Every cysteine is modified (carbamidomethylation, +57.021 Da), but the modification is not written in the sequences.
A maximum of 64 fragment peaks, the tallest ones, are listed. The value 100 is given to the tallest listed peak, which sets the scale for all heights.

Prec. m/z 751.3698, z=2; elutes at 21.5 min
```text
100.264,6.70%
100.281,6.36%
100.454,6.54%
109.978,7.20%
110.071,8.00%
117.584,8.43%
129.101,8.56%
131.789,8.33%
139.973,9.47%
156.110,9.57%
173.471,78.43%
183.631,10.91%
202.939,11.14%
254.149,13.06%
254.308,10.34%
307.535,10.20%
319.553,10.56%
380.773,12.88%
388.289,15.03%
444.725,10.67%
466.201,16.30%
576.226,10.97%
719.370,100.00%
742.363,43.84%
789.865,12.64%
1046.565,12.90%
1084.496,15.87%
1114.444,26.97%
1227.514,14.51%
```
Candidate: HGGVDAM(+15.99)SVEDLKK
Estimated confidence: 0.60
Other candidates: none
Observed mass: 1500.725 Da
Annotation: {"precursor-CH4SO^2": 719.370, "precursor-H2O^2": 742.363, "b11": 1114.444, "b5": 466.201, "y3": 388.289, "b12": 1227.514, "y1-H2O": 129.101, "Imm-H": 110.071}

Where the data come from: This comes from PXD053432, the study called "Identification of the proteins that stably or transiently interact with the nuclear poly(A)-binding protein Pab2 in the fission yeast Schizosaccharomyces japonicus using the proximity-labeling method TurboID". The analysed material came from Schizosaccharomyces japonicus. For digestion, trypsin was used. The measurements used Orbitrap Fusion as the mass spectrometer and HCD for fragmentation.